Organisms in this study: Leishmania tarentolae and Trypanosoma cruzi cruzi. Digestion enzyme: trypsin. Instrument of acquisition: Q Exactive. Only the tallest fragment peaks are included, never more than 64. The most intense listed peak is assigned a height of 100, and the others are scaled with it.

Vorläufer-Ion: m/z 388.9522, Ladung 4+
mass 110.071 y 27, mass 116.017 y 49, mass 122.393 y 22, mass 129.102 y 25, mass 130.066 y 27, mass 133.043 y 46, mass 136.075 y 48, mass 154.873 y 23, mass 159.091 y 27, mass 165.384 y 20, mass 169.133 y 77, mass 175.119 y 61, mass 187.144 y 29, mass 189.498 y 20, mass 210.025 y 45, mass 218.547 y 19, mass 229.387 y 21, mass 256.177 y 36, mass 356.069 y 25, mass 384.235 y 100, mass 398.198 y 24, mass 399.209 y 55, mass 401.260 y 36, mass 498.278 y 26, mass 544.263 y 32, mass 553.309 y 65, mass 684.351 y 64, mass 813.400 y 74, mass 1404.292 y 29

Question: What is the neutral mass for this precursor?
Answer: Neutral mass: 1551.780 Da; formula: (m/z − 1.00728) × 4.

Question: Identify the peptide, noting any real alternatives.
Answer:
1) RVQC[+57.0215]PVEWVSHR: 99%

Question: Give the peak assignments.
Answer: immonium H at 110.071 | immonium C(cam) at 133.043 | immonium W at 159.091 | y1+ at 175.119 | b2+ at 256.177 | b3+ at 384.235 | y6-H2O++ at 398.198 | y3+ at 399.209 | y4+ at 498.278 | b4+ at 544.263 | y5+ at 684.351 | y6+ at 813.400

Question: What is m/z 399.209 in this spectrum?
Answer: The annotation at m/z 399.209 is y3+, which stands for the last 3 residues (SHR), charge 1+.

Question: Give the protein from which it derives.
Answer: Uncharacterized protein (C4B63_84g23, A0A2V2UUB6, Trypanosoma cruzi), residues 105 to 116; it is shared, with other genes numbering 2.

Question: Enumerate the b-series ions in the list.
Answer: b2, b3 and b4.

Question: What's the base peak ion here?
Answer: You are looking at b3+ at m/z 384.235, which corresponds to the first 3 residues (RVQ), charge 1+.